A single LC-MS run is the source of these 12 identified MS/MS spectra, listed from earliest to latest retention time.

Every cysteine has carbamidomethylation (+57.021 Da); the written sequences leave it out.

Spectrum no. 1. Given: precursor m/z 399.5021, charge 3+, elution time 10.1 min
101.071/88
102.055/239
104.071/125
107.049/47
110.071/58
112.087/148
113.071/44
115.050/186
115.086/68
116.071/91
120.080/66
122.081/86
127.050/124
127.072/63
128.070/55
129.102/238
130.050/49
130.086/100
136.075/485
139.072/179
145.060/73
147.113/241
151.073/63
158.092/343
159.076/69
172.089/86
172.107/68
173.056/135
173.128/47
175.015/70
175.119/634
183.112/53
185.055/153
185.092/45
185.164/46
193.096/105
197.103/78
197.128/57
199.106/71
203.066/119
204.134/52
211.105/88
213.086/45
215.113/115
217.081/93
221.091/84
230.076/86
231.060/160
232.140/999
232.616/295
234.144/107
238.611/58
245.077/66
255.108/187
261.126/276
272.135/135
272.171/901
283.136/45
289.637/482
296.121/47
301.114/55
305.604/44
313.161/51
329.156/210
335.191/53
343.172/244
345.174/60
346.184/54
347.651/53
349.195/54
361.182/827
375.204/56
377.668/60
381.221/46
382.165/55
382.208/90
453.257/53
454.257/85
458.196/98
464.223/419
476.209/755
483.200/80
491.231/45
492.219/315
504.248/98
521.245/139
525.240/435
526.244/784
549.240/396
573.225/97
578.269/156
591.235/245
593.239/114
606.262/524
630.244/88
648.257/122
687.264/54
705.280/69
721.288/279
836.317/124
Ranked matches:
#1 DRGYGGDDEGR, probability 99%
Chemical formula: C46H69N17O21
Precursor mass error: -0.8 ppm
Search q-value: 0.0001
Order not shown by the fragments: D1-R2
Peak identities:
ion	m/z
E immonium	102.055
R-NH3 immonium	112.087
int(GG)	115.050
Y immonium	136.075
int(GD-CO)	145.060
y1-NH3	158.092
y3-H2O²⁺	172.089
int(GD)	173.056
y1	175.119
int(GY-CO)	193.096
int(DD-CO)	203.066
y2-NH3	215.113
int(DE-CO)	217.081
int(GY)	221.091
int(GGD)	230.076
int(DD)	231.060
y2	232.140
int(DE)	245.077
b2-NH3	255.108
b2	272.135
y5²⁺	296.121
b3	329.156
y3-H2O	343.172
y3	361.182
y4-H2O	458.196
a4	464.223
y4	476.209
b4	492.219
a5	521.245
b5	549.240
y5-H2O	573.225
a6	578.269
y5	591.235
b6	606.262
y6-H2O	630.244
y6	648.257
y7-H2O	687.264
y7	705.280
b7	721.288
b8	836.317

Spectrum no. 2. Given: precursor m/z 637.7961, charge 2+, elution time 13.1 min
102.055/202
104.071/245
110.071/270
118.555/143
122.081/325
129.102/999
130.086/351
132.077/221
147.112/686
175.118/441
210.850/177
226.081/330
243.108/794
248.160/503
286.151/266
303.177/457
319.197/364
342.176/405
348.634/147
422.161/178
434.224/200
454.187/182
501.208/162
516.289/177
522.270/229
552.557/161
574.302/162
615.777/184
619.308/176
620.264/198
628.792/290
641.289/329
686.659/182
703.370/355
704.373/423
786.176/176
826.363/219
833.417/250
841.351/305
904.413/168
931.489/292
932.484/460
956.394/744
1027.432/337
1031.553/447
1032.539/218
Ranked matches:
#1 REPEEAEDATK, probability 99%
Chemical formula: C51H83N15O23
Precursor mass error: -0.8 ppm
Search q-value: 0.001
Order not shown by the fragments: R1-E2, P3-E5, A6-E7
Peak identities:
ion	m/z
E immonium	102.055
y1-H2O	129.102
y1-NH3	130.086
y1	147.112
y2	248.160
b2	286.151
y3	319.197
y4	434.224
precursor-H2O²⁺	628.792
b5	641.289
b8	956.394
b9	1027.432

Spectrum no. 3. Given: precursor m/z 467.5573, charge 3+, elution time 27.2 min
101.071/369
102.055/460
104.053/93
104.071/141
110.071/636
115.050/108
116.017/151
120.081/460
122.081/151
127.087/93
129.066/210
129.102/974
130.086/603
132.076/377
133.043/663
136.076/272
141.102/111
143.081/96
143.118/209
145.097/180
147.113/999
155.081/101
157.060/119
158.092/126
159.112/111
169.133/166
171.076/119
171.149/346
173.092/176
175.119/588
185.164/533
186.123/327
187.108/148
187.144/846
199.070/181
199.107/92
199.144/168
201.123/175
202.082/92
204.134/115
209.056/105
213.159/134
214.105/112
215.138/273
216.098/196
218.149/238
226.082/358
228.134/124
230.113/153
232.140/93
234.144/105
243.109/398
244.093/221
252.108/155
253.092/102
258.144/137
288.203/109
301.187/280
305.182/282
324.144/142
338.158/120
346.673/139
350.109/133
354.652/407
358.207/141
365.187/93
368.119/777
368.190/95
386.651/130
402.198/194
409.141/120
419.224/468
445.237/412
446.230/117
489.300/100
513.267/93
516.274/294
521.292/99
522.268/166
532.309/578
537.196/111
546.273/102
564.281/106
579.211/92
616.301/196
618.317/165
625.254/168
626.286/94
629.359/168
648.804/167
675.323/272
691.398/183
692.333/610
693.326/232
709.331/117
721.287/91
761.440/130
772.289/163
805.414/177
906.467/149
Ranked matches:
#1 NENHTLCLNSAK, probability 99%
Chemical formula: C56H93N19O21S
Precursor mass error: -1.0 ppm
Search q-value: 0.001
Order not shown by the fragments: N1-E2
Peak identities:
ion	m/z
E immonium	102.055
H immonium	110.071
y1-H2O	129.102
y1-NH3	130.086
C(cam) immonium	133.043
y1	147.113
y2-NH3	201.123
a2	216.098
y2	218.149
b2-H2O	226.082
b2	244.093
y5-NH3²⁺	258.144
y3	305.182
y6-NH3²⁺	338.158
y6²⁺	346.673
y4-NH3	402.198
y4	419.224
y9-H2O²⁺	513.267
y9²⁺	522.268
y5	532.309
b5-NH3	579.211
y6	692.333
b6	709.331
y7	805.414
y8	906.467

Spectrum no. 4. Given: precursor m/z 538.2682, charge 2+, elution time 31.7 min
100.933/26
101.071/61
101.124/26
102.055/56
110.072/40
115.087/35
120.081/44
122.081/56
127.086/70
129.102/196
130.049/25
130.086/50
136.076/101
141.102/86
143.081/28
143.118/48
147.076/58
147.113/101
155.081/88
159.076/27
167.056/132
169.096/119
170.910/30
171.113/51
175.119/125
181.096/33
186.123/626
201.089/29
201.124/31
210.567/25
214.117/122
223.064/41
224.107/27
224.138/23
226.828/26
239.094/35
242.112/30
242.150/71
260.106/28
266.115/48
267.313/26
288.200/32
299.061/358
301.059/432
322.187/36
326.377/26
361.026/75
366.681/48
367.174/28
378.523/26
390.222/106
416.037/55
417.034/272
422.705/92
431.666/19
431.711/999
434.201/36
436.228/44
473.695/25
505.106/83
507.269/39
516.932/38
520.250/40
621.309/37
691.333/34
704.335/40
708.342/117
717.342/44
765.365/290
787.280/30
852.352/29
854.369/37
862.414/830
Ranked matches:
#1 NVPGSNANFR, probability 99%
Chemical formula: C45H70N16O15
Precursor mass error: +1.1 ppm
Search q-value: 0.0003
Order not shown by the fragments: N1-V2
Peak identities:
ion	m/z
F immonium	120.081
int(PG-CO)	127.086
int(PG)	155.081
y1	175.119
a2	186.123
b2	214.117
int(PGS)	242.112
y2	322.187
y8-H2O²⁺	422.705
y8²⁺	431.711
y3	436.228
y4	507.269
y5	621.309
y6	708.342
y7	765.365
y8	862.414

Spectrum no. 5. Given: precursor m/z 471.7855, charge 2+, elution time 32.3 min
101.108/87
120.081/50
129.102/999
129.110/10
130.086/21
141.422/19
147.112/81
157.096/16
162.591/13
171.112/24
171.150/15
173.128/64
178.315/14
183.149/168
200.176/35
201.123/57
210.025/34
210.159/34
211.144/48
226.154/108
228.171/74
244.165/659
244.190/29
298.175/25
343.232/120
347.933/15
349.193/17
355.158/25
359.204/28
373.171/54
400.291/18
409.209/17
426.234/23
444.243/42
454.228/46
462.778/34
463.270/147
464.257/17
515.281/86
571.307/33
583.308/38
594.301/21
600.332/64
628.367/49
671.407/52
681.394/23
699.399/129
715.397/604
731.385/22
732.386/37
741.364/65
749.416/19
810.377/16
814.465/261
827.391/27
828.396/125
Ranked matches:
#1 KVSIGDVPK, probability 99%
Chemical formula: C42H75N11O13
Precursor mass error: +2.0 ppm
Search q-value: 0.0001
Order not shown by the fragments: G5-D6
Peak identities:
ion	m/z
a1	101.108
y1-H2O	129.102
y1-NH3	130.086
y1	147.112
int(IG)	171.112
int(SI-CO)	173.128
a2	200.176
int(SI)	201.123
b2-H2O	210.159
b2-NH3	211.144
y2-H2O	226.154
b2	228.171
y2	244.165
b3-NH3	298.175
y3	343.232
y7-H2O²⁺	349.193
int(SIGD)	373.171
precursor-H2O²⁺	462.778
precursor-NH3²⁺	463.270
y5	515.281
b6-NH3	583.308
b6	600.332
y6	628.367
a7	671.407
b7-H2O	681.394
b7	699.399
y7	715.397
y8	814.465

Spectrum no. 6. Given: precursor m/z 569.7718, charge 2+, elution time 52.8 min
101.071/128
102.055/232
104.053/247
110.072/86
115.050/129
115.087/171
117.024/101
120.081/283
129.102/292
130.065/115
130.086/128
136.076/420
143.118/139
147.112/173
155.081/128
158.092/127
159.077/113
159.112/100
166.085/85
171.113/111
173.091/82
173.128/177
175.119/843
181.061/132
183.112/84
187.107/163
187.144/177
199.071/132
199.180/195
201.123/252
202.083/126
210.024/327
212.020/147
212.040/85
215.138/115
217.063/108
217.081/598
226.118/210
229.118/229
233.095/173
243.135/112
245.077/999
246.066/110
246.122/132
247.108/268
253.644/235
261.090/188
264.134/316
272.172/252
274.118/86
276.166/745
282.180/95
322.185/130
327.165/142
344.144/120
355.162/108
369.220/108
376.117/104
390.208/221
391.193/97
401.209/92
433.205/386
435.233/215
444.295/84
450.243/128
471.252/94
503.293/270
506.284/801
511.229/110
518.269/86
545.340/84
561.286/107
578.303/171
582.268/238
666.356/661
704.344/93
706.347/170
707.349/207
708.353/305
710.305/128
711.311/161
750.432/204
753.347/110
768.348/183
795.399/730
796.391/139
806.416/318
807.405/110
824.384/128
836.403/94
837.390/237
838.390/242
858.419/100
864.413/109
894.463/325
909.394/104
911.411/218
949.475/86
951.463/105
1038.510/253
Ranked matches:
#1 DEVEYLTNR, probability 99%
Chemical formula: C48H75N13O19
Precursor mass error: -1.0 ppm
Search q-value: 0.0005
Order not shown by the fragments: D1-E2, T7-N8
Peak identities:
ion	m/z
E immonium	102.055
Y immonium	136.076
y1-NH3	158.092
y1	175.119
a2	217.081
b2	245.077
b3	344.144
y3	390.208
y4	503.293
y5	666.356
y6	795.399
y7	894.463

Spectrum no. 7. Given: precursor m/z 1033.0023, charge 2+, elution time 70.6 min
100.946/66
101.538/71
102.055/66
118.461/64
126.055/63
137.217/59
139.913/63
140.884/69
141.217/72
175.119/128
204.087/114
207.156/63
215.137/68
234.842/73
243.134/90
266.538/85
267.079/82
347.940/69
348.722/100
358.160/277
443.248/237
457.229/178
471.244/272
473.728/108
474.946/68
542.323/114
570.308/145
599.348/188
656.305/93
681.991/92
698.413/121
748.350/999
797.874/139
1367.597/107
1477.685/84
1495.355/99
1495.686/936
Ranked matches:
#1 LEDIVPSSHNCDVPEVVR, probability 90%
Chemical formula: C87H141N25O31S
Precursor mass error: -2.2 ppm
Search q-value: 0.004
Order not shown by the fragments: L1-E2, P6-S7, S8-D12, P14-V17
Peak identities:
ion	m/z
E immonium	102.055
y1	175.119
a2	215.137
b2	243.134
b3	358.160
a4	443.248
int(EDIV)	457.229
b4	471.244
b5	570.308
y5	599.348
y11²⁺	656.305
y6	698.413
y13²⁺	748.350
y14²⁺	797.874
b12	1367.597
y13-H2O	1477.685
y13	1495.686

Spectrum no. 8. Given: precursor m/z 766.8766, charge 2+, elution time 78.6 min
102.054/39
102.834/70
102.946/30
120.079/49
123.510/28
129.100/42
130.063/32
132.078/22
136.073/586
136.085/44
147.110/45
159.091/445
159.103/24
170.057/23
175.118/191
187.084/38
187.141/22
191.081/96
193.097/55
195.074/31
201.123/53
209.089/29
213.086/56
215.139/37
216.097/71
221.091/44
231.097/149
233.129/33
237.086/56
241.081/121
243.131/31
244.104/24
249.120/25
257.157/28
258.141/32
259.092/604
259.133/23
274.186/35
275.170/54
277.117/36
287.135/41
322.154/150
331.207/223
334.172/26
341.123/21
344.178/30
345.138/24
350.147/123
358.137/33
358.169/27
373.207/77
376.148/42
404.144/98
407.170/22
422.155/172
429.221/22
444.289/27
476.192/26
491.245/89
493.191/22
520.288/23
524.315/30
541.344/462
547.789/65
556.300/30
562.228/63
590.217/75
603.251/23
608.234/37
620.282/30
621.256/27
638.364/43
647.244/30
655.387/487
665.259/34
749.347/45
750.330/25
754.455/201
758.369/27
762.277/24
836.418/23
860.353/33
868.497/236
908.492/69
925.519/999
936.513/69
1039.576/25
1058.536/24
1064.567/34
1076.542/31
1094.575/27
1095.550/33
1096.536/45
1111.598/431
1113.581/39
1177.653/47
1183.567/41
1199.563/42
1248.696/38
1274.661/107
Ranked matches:
#1 EEYWGNVNPIGVR, probability 99%
Chemical formula: C69H101N19O21
Precursor mass error: -2.1 ppm
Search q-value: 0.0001
Order not shown by the fragments: none
Peak identities:
ion	m/z
a1	102.054
Y immonium	136.073
W immonium	159.091
y1	175.118
a2	231.097
b2-H2O	241.081
y2-NH3	257.157
b2	259.092
y2	274.186
int(YW-CO)	322.154
y3	331.207
int(YW)	350.147
b3-H2O	404.144
int(YWG)	407.170
b3	422.155
y4	444.289
y5-NH3	524.315
y5	541.344
y10-NH3²⁺	547.789
y10²⁺	556.300
b4-H2O	590.217
b4	608.234
y6-NH3	638.364
b5-H2O	647.244
y6	655.387
b5	665.259
y7	754.455
precursor-NH3²⁺	758.369
b6-NH3	762.277
b7-H2O	860.353
y8	868.497
y9-NH3	908.492
y9	925.519
y10-NH3	1094.575
y10	1111.598
y11	1274.661

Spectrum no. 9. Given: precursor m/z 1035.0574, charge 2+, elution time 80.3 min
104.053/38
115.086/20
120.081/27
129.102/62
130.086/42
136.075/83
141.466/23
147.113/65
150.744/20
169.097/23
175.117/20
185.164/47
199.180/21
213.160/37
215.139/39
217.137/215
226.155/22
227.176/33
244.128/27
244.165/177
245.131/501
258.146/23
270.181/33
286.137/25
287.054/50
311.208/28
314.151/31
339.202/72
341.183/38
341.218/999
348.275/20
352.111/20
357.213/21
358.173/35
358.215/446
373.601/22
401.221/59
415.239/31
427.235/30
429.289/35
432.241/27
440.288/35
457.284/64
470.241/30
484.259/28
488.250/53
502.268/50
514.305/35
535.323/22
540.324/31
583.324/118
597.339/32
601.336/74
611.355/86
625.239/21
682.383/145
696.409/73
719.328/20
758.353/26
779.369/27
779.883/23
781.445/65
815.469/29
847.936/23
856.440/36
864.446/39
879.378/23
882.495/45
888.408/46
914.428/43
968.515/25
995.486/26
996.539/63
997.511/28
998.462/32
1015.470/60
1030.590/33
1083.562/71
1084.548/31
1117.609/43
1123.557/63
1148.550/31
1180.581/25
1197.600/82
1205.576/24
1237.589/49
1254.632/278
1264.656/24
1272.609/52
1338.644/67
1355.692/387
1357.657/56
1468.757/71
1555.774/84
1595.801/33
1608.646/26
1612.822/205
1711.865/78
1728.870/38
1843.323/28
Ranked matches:
#1 MIIVGSITGNSNTVAGNVPPK, probability 99%
Chemical formula: C89H153N25O29S
Precursor mass error: +0.8 ppm
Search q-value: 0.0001
Order not shown by the fragments: M1-I2, G16-N17
Peak identities:
ion	m/z
M immonium	104.053
y1-H2O	129.102
y1-NH3	130.086
y1	147.113
int(IV-CO)	185.164
int(II-CO)	199.180
int(IV)	213.160
int(IT)	215.139
a2	217.137
y2-H2O	226.155
int(II)	227.176
int(VGS)	244.128
y2	244.165
b2	245.131
int(GSI)	258.146
int(IVG)	270.181
y3	341.218
int(IVGS)	357.213
b3	358.215
a4	429.289
y4	440.288
b4	457.284
b5	514.305
b6-H2O	583.324
b6	601.336
y6	611.355
y7	682.383
b7-H2O	696.409
y8	781.445
b8	815.469
y18-NH3²⁺	847.936
y18²⁺	856.440
y9	882.495
b10-H2O	968.515
y10	996.539
y11	1083.562
y12-NH3	1180.581
y12	1197.600
y13	1254.632
y14-NH3	1338.644
y14	1355.692
y15	1468.757
y17-NH3	1595.801
y17	1612.822
y18	1711.865
b18	1728.870

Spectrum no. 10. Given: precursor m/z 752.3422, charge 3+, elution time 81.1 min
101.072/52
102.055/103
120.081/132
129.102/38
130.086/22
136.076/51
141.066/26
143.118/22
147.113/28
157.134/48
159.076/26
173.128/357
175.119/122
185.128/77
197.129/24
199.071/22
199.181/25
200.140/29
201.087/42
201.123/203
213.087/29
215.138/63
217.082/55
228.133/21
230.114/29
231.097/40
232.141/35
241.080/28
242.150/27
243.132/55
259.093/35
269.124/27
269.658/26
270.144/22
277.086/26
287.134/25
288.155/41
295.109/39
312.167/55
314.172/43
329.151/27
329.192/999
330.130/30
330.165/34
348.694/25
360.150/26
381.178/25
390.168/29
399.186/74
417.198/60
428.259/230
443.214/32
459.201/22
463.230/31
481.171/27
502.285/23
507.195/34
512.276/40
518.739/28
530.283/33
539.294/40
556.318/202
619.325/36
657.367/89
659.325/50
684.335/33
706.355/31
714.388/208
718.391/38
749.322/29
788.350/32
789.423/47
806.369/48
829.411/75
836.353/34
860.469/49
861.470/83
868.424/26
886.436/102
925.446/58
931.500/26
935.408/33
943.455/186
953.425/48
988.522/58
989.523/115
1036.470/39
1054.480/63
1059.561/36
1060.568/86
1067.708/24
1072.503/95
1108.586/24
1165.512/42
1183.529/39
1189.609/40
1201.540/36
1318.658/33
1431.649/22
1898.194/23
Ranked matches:
#1 SLSELEM[+15.9949]FTEEGGDGTQVPGR, probability 99%
Chemical formula: C93H147N25O38S
Precursor mass error: -0.5 ppm
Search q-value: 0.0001
Order not shown by the fragments: S1-L2
Peak identities:
ion	m/z
Q immonium	101.072
E immonium	102.055
F immonium	120.081
int(GT-H2O)	141.066
int(GT)	159.076
a2	173.128
y1	175.119
int(VP)	197.129
int(SE-H2O)	199.071
int(QV-CO)	200.140
b2	201.123
int(TE-H2O)	213.087
int(EL-CO)	215.138
int(SE)	217.082
int(QV)	228.133
int(TQ)	230.114
int(TE)	231.097
y2	232.141
int(EE-H2O)	241.080
int(EL)	243.132
int(EE)	259.093
int(GTQ-H2O)	269.124
b3-H2O	270.144
int(EM[+15.9949])	277.086
int(GTQ)	287.134
b3	288.155
int(M[+15.9949]F)	295.109
y3-NH3	312.167
y3	329.192
int(LSE)	330.165
y7-H2O²⁺	348.694
int(LEM[+15.9949])	390.168
b4-H2O	399.186
b4	417.198
y4	428.259
y10-H2O²⁺	463.230
a5	502.285
b5-H2O	512.276
b5	530.283
y5-NH3	539.294
y5	556.318
y6	657.367
b6	659.325
y7	714.388
b7-H2O	788.350
b7	806.369
y8	829.411
y9-H2O	868.424
y9	886.436
y10-H2O	925.446
b8-H2O	935.408
y10	943.455
b8	953.425
b9-H2O	1036.470
b9	1054.480
y11	1072.503
b10-H2O	1165.512
b10	1183.529
y12	1201.540
y14-H2O	1431.649

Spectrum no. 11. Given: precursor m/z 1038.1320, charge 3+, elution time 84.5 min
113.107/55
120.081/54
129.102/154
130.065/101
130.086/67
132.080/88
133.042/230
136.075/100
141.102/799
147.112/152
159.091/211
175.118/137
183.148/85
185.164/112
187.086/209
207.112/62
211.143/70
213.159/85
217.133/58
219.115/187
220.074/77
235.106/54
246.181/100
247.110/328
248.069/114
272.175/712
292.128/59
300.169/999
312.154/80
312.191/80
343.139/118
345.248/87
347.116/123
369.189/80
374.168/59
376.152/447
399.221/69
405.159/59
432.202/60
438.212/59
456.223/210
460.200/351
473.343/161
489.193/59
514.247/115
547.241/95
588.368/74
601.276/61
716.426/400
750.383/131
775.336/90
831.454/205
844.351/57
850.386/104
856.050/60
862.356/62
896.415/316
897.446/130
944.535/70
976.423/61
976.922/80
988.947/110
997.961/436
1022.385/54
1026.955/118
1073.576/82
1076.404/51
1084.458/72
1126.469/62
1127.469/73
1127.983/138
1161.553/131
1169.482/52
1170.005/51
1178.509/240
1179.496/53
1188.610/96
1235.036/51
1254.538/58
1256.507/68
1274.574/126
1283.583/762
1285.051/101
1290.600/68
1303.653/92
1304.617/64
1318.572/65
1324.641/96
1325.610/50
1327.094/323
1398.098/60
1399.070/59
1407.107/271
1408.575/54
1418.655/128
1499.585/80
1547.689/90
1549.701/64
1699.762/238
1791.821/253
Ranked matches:
#1 IWCSPLTSDTCPFEDDDEIDGADKVVK, probability 99%
Chemical formula: C133H202N32O50S2
Precursor mass error: +1.7 ppm
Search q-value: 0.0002
Order not shown by the fragments: I1-W2, P12-F13, G21-A22
Peak identities:
ion	m/z
F immonium	120.081
y1-H2O	129.102
y1-NH3	130.086
C(cam) immonium	133.042
y1	147.112
W immonium	159.091
int(PL-CO)	183.148
int(PL)	211.143
int(CS-CO)	220.074
y2	246.181
int(CS)	248.069
a2	272.175
b2	300.169
int(PLT)	312.191
y3	345.248
int(WC)	347.116
int(PFE)	374.168
int(SPLT)	399.221
int(CPF)	405.159
a3	432.202
b3	460.200
y4	473.343
int(PFED)	489.193
int(PLTSD)	514.247
b4	547.241
y5	588.368
y7	716.426
y8	831.454
y16²⁺	896.415
y9	944.535
y17²⁺	976.423
y17²⁺ iso1	976.922
y18²⁺	1026.955
y10	1073.576
y19²⁺	1084.458
y20²⁺	1127.983
y21-H2O²⁺	1169.482
y21-NH3²⁺	1170.005
y21²⁺	1178.509
y11	1188.610
y22²⁺	1235.036
y23-H2O²⁺	1274.574
y23²⁺	1283.583
y12	1303.653
y24-NH3²⁺	1318.572
y24²⁺	1327.094
y25-H2O²⁺	1398.098
y25²⁺	1407.107
y13	1418.655
y14	1547.689
y16	1791.821

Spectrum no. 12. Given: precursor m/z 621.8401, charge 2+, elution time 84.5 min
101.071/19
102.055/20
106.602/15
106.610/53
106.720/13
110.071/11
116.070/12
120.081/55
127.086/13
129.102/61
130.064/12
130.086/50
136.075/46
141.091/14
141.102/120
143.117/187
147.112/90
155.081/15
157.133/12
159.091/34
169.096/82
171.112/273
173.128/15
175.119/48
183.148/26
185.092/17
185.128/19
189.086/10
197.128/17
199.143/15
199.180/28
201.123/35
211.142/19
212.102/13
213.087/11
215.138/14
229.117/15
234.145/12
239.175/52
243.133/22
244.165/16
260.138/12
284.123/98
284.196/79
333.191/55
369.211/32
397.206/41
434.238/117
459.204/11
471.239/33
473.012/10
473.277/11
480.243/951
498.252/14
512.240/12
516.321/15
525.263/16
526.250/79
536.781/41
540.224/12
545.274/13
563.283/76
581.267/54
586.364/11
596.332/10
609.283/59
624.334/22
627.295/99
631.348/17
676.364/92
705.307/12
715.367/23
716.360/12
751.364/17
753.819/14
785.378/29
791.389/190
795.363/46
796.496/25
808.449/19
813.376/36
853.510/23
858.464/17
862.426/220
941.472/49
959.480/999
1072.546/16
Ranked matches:
#1 GLIPADLETWK, probability 99%
Chemical formula: C58H91N13O17
Precursor mass error: +0.0 ppm
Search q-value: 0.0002
Order not shown by the fragments: G1-L2
Peak identities:
ion	m/z
E immonium	102.055
y1-H2O	129.102
y1-NH3	130.086
int(PA-CO)	141.102
a2	143.117
y1	147.112
W immonium	159.091
int(PA)	169.096
b2	171.112
int(IP-CO)	183.148
int(DL-CO)	201.123
int(IP)	211.142
int(LE-CO)	215.138
int(DL)	229.117
int(LE)	243.133
int(PAD)	284.123
b3	284.196
y2	333.191
int(IPAD)	397.206
y3	434.238
int(DLET)	459.204
y8-H2O²⁺	471.239
y8²⁺	480.243
int(PADLE)	526.250
y9²⁺	536.781
y4-H2O	545.274
y4	563.283
int(PADLET)	627.295
y5	676.364
y6	791.389
y7	862.426
y8-H2O	941.472
y8	959.480

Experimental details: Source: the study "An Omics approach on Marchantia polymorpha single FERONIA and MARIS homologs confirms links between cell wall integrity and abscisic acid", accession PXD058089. This sample is of Marchantia polymorpha origin. The enzyme used for digestion was trypsin. Precursors were fragmented using HCD; instrument: Q Exactive Plus.